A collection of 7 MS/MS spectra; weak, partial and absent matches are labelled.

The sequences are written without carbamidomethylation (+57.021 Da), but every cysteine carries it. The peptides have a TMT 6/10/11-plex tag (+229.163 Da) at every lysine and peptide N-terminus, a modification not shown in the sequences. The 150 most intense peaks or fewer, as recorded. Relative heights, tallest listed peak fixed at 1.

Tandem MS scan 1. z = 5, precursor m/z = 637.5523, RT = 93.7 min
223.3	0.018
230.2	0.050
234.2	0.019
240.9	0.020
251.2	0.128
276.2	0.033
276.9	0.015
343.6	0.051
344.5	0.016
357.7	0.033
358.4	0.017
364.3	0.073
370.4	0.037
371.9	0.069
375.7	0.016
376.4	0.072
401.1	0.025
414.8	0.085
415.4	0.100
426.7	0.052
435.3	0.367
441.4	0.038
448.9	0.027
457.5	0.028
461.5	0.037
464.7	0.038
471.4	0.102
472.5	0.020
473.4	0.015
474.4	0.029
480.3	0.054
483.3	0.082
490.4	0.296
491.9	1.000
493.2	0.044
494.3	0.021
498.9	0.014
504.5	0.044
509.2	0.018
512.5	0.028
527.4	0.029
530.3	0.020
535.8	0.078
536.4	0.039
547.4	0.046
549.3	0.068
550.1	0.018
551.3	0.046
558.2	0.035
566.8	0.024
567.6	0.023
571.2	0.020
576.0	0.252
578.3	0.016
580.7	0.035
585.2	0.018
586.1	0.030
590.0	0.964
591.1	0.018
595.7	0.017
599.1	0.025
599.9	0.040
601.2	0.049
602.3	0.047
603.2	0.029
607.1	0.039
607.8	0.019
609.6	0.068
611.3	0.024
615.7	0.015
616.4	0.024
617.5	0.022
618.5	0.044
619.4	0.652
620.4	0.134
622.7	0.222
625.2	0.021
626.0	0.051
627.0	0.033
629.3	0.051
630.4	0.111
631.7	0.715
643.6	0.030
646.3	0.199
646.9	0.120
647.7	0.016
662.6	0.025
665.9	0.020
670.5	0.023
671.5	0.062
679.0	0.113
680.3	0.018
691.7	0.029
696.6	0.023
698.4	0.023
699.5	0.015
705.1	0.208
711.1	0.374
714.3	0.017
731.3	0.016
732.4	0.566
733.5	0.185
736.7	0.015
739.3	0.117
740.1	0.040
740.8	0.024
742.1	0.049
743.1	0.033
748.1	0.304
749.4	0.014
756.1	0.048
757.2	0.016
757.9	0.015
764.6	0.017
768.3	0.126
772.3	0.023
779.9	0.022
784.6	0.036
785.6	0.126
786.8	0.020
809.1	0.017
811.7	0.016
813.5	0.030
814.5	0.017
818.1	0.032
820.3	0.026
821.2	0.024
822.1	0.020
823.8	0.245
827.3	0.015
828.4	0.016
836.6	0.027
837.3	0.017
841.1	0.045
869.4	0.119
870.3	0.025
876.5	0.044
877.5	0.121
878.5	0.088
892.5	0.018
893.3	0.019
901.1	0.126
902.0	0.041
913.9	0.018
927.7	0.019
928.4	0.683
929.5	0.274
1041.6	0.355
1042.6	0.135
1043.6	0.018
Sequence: IHAYNLETNAWEEIATKPHEK at M+2 (very high)
PTMs: only the fixed ones
Monoisotopic mass: 3180.7176 Da
Intensity explained: 10%
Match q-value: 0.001
Marked peaks:
376.4  y1
414.8  b5^2
471.4  b6^2
480.3  b2
551.3  b3
679.0  b10^2
739.3  y4
748.1  y15^3
785.6  y16^3
823.8  y17^3
901.1  b13^2

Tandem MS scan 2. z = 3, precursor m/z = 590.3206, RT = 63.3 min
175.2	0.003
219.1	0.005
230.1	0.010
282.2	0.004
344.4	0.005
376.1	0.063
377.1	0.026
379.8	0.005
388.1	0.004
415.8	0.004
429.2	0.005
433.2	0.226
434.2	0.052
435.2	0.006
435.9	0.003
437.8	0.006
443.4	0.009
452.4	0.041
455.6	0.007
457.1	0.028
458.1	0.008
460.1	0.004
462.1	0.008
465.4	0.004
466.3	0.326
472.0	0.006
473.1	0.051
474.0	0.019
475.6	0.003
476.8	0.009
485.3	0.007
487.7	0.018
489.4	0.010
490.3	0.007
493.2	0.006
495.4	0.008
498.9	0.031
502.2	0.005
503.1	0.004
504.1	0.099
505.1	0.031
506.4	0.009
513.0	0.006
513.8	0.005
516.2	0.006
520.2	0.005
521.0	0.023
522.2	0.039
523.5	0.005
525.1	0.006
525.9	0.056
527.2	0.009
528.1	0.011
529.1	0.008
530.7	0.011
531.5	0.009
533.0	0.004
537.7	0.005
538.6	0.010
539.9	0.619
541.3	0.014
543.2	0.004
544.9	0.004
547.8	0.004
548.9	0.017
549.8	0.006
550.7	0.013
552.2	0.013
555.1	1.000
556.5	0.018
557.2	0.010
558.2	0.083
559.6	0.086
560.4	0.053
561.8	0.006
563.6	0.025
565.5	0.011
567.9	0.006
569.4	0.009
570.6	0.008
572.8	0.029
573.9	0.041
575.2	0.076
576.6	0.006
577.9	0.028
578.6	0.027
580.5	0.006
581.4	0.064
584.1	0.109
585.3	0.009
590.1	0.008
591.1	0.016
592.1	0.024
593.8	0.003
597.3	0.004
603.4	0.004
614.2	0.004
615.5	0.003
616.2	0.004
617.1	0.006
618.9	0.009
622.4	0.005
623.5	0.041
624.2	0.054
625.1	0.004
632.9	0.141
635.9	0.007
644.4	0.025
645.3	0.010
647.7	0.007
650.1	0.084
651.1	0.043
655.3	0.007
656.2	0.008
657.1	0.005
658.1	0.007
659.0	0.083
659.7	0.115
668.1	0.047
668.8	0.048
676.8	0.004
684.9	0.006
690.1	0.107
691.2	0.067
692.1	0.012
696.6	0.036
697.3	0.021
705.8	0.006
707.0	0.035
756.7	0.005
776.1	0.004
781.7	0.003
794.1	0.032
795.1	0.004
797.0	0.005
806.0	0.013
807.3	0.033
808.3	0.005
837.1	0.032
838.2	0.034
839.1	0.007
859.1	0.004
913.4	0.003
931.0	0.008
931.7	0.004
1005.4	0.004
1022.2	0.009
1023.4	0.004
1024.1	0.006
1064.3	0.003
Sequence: FTGDGSHFVSAGK at M+1 (very high)
PTMs: only the fixed ones
Monoisotopic mass: 1766.9357 Da
Intensity explained: 42%
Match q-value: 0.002
Marked peaks:
376.1  y1
433.2  y2
434.2  y2 13C
466.3  b7^2
504.1  y3
505.1  y3 13C
539.9  b8^2
559.6  y9^2
584.1  p-18^3
632.9  b10^2
650.1  b4
651.1  b4 13C
659.0  b11-18^2
668.1  b11^2
690.1  y5
794.1  b6
795.1  b6 13C

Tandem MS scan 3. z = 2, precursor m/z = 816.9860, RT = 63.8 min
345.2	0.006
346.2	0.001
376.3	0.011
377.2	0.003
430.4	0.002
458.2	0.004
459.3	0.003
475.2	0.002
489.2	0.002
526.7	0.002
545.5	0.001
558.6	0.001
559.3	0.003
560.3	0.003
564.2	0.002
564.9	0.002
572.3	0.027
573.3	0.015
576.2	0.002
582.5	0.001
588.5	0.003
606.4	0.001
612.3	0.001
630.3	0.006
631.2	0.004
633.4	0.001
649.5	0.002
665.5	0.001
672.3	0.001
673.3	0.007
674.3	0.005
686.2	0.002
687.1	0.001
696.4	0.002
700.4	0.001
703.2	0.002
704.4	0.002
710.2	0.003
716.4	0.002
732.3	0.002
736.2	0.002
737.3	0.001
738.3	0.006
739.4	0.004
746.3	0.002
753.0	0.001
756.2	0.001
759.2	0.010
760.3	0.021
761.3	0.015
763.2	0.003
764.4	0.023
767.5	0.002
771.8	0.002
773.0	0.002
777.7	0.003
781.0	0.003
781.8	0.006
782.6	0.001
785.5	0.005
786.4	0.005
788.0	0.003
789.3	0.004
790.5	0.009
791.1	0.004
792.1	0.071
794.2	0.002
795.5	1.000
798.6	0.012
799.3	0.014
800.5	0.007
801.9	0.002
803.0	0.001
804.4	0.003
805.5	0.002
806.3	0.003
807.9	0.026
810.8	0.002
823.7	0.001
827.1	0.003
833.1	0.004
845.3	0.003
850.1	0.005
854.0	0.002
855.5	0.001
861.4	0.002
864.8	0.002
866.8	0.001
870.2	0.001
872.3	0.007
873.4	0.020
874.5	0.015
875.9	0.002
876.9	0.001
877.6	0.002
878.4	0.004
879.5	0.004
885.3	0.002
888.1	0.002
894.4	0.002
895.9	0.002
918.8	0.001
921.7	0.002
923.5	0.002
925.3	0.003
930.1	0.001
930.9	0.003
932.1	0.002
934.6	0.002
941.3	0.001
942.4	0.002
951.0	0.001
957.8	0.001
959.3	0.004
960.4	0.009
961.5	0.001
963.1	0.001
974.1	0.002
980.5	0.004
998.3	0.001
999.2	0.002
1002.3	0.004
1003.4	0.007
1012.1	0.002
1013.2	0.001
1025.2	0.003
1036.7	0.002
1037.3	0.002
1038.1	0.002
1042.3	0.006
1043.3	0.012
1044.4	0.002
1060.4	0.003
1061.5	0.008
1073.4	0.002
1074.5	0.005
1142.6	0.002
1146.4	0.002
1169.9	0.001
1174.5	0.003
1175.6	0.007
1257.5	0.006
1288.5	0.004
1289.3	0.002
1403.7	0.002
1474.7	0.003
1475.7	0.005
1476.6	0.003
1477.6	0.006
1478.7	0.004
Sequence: DITAELSTPVK at M+1 (high)
PTMs: only the fixed ones
Monoisotopic mass: 1630.9547 Da
Intensity explained: 3%
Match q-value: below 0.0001
Marked peaks:
572.3  y3
760.3  y5

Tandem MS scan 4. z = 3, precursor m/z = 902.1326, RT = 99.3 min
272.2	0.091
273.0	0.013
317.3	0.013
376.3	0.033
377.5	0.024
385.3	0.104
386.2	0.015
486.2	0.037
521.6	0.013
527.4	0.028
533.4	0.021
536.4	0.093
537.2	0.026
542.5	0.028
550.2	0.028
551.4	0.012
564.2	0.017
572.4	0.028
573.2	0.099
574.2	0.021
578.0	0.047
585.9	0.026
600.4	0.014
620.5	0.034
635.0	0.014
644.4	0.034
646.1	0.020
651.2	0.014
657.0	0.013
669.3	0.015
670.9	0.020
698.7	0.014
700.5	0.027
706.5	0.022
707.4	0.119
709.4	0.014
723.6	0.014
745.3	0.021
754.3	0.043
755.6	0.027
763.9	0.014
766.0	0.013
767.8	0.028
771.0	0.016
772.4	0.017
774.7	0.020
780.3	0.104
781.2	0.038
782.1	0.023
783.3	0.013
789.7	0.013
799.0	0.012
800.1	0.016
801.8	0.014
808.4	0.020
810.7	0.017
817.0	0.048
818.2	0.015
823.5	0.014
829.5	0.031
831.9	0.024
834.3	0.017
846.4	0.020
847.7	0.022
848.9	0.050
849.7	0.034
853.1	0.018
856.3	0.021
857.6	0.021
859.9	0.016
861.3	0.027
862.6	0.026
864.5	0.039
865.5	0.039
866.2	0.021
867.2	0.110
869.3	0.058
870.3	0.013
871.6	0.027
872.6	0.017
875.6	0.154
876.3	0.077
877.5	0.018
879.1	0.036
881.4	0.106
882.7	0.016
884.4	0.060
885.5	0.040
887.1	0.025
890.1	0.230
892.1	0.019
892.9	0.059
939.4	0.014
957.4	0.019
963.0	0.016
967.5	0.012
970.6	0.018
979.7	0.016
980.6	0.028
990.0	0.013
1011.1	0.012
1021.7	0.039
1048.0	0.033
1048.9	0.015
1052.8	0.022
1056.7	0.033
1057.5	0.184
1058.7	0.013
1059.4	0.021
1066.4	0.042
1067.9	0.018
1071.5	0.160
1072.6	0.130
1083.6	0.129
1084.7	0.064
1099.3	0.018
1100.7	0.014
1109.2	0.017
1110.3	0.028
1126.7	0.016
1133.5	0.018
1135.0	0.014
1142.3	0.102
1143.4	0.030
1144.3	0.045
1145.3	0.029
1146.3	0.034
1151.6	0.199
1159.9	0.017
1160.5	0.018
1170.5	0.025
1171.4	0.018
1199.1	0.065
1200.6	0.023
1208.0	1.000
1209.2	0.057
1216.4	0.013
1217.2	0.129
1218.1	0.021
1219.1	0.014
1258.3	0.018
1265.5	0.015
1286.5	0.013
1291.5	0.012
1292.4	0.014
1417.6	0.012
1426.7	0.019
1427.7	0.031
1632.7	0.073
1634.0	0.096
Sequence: SPLNIDTLSSCSQPQTTASTLPR at M+1 (moderate); SPLNIDTLSSCSQ[Deamidated]PQTTASTLPR (very low); SPLNIDTLSSCSQPQ[Deamidated]TTASTLPR (very low)
The 1 Da shift has two readings: isotope or deamidation.
Marked peaks (first sequence):
272.2  y2
385.3  y3
486.2  y4
527.4  b3
536.4  y10^2
573.2  y5
574.2  y5 13C
644.4  y6
745.3  y7
754.3  b5
817.0  b13^2
865.5  b14^2
867.2  y16^2
869.3  b6
870.3  b6 13C
1071.5  y10
1072.6  y10 13C
1083.6  b8
1084.7  b8 13C
1151.6  b20-18^2 or b20-17^2
1170.5  b9
1171.4  b9 13C
1208.0  b21-18^2
1632.7  b13

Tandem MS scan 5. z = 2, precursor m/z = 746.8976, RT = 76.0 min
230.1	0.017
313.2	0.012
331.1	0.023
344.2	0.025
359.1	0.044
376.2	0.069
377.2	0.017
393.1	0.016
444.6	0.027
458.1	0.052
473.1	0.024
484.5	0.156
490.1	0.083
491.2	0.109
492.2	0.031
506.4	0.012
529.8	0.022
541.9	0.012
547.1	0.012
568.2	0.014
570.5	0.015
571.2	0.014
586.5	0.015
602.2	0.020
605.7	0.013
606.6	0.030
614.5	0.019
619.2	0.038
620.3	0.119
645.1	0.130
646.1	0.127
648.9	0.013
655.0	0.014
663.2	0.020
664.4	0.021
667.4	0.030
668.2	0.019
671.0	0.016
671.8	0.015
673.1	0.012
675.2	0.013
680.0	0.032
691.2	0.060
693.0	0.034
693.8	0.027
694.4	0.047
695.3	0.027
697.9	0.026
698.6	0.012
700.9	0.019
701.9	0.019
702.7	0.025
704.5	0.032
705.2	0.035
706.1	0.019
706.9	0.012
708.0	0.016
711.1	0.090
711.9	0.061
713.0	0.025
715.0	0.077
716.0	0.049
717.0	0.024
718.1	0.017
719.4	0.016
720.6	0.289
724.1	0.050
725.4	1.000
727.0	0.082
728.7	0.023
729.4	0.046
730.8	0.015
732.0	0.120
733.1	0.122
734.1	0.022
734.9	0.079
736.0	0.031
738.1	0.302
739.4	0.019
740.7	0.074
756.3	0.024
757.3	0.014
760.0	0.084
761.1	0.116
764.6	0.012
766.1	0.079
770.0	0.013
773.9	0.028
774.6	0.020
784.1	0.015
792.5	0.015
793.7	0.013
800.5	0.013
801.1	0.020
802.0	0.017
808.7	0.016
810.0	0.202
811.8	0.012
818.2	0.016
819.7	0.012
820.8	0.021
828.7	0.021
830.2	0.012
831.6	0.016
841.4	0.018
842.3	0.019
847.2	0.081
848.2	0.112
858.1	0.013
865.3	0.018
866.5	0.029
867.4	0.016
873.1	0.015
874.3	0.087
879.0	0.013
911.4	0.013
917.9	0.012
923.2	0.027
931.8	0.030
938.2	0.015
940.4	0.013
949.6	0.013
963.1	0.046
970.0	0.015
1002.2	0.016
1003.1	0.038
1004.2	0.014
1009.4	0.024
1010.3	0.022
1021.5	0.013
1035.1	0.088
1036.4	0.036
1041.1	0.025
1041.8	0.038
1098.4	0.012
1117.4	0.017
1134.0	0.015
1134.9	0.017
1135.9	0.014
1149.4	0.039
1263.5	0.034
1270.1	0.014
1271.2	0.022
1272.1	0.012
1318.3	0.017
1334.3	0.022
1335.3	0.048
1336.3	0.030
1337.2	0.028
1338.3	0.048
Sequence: NWDDIENK at M+1 (moderate); NWDDIEN[Deamidated]K (very low)
The 1 Da shift has two readings: isotope or deamidation.
Marked peaks (first sequence):
359.1  y1-17
376.2  y1
377.2  y1 13C
490.1  y2
602.2  y3-17
619.2  y3
645.1  b3
732.0  y4 or a4
738.1  p-17^2
760.0  b4
847.2  y5

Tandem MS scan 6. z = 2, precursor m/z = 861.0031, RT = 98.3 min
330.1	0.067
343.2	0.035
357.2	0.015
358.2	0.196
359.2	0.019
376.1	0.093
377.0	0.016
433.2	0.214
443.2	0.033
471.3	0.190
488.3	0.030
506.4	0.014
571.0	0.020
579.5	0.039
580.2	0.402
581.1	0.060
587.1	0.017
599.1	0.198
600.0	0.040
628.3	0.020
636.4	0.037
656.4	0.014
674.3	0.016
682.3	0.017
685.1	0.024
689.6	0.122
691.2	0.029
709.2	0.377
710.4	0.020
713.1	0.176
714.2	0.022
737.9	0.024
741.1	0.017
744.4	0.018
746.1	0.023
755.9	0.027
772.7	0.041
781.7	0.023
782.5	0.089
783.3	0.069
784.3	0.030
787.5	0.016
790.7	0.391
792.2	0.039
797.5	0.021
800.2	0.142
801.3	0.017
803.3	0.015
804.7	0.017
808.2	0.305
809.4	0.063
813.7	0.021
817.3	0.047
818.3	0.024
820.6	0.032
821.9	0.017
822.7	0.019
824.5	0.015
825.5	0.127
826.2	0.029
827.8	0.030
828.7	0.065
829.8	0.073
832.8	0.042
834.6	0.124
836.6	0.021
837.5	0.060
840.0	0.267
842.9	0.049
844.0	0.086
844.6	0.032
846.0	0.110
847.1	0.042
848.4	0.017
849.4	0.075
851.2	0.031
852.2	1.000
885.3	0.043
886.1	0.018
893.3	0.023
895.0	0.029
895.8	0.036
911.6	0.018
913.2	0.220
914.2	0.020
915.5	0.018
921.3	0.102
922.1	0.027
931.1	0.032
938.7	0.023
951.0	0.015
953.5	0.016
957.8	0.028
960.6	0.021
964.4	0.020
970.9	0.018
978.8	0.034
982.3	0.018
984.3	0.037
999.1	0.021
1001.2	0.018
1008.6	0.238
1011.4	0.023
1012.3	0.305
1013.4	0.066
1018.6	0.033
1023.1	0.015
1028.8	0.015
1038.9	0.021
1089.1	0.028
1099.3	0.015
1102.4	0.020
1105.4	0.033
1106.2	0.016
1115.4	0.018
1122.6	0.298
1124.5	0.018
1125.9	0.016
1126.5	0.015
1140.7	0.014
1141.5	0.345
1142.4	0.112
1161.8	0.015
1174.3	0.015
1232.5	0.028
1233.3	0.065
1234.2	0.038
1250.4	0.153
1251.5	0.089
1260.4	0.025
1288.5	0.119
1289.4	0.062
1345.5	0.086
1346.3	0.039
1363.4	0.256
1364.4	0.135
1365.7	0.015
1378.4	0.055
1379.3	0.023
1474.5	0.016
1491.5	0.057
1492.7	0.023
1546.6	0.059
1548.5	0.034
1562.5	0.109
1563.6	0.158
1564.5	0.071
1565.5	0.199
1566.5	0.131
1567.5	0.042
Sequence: QLQNSLVEFGK (very high)
PTMs: only the fixed ones
Monoisotopic mass: 1719.9925 Da
Intensity explained: 55%
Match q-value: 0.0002
Marked peaks:
330.1  a1
358.2  b1 or y1-18
376.1  y1
377.0  y1 13C
433.2  y2
471.3  b2
580.2  y3
599.1  b3
600.0  b3 13C
685.1  a4
691.2  y4-18
709.2  y4
710.4  y4 13C
713.1  b4
714.2  b4 13C
800.2  b5
801.3  b5 13C
808.2  y5
809.4  y5 13C
852.2  p-18^2
913.2  b6
914.2  b6 13C
921.3  y6
922.1  y6 13C
1012.3  b7
1013.4  b7 13C
1105.4  y8-17
1122.6  y8
1141.5  b8
1142.4  b8 13C
1232.5  y9-18
1250.4  y9
1251.5  y9 13C
1288.5  b9
1289.4  b9 13C
1345.5  b10
1346.3  b10 13C
1363.4  y10
1364.4  y10 13C

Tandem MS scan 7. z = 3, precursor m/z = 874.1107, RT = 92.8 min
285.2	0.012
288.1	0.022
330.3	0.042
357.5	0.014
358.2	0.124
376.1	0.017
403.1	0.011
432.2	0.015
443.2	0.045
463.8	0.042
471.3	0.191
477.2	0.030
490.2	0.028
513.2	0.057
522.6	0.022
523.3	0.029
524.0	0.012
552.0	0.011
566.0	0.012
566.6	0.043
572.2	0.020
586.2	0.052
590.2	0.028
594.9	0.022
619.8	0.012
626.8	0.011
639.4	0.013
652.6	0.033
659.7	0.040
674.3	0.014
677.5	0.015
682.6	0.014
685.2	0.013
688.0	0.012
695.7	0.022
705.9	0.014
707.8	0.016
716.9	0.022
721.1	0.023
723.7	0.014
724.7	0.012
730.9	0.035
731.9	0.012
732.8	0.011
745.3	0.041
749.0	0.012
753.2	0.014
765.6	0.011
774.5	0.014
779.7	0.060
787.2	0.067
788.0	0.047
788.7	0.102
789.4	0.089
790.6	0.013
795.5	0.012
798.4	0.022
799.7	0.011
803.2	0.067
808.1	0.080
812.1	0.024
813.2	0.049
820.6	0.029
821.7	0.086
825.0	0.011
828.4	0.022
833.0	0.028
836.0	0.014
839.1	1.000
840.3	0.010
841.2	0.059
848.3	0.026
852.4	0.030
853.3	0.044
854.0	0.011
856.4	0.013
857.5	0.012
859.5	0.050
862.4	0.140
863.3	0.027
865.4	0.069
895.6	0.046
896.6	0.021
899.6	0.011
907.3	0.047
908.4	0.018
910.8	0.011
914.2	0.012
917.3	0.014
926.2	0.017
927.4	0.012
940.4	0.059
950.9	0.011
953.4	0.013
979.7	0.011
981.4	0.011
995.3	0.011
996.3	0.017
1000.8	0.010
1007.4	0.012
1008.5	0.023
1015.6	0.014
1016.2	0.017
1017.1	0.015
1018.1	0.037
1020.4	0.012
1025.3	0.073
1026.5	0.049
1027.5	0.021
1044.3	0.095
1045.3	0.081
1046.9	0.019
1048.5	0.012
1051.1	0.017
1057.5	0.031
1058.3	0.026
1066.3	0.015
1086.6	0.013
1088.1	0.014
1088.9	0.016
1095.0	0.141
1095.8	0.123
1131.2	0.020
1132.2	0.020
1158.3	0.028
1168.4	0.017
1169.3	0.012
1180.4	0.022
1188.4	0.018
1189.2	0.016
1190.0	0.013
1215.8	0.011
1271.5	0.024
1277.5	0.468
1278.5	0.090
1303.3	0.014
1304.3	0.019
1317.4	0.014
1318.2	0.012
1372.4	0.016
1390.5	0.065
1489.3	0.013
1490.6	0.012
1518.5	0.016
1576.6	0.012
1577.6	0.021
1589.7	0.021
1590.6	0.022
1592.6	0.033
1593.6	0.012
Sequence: DQVLQLVYEN[Deamidated]GSPCPSLSDLR (high)
PTMs: deamidation on N10
Monoisotopic mass: 2619.3053 Da
Intensity explained: 24%
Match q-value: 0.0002
Marked peaks:
288.1  y2
490.2  y4
745.3  b11^2
787.2  y7
788.7  b12^2
798.4  y14^2
813.2  b5
839.1  y15-18^2 or y15-17^2
1044.3  y9

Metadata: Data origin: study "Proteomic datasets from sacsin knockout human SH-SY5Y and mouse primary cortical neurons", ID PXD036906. The sample originates from Mus musculus. Protein cleavage by trypsin. Frag. method: CID. The fragment scans are low resolution (about ±0.5 m/z).